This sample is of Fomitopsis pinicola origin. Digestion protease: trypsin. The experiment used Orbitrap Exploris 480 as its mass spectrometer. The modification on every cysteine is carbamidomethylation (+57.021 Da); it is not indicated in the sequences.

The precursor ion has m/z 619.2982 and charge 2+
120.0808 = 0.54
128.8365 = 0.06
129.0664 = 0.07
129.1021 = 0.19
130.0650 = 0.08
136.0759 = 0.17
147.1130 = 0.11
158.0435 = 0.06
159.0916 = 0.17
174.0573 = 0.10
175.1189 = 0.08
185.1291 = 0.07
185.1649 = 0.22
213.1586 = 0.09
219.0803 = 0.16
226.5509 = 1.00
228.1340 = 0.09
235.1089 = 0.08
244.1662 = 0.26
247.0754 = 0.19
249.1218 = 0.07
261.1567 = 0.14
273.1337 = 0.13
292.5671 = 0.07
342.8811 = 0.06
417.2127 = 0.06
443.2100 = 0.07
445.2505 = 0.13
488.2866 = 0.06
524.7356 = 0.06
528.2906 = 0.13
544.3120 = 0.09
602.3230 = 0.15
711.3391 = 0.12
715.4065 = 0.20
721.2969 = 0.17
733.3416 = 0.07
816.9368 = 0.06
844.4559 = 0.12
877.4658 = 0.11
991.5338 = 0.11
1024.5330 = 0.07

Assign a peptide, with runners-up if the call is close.
MDFEINNINK (secure)

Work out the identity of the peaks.
m/z 120.0808: immonium F
m/z 129.1021: y1-H2O
m/z 147.1130: y1
m/z 219.0803: a2
m/z 247.0754: b2
m/z 261.1567: y2
m/z 488.2866: y4
m/z 602.3230: y5
m/z 715.4065: y6
m/z 844.4559: y7
m/z 991.5338: y8

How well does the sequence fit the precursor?
Calc. m/z 619.2977, error +0.8 ppm.

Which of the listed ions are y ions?
y1, y2, y4, y5, y6, y7 and y8.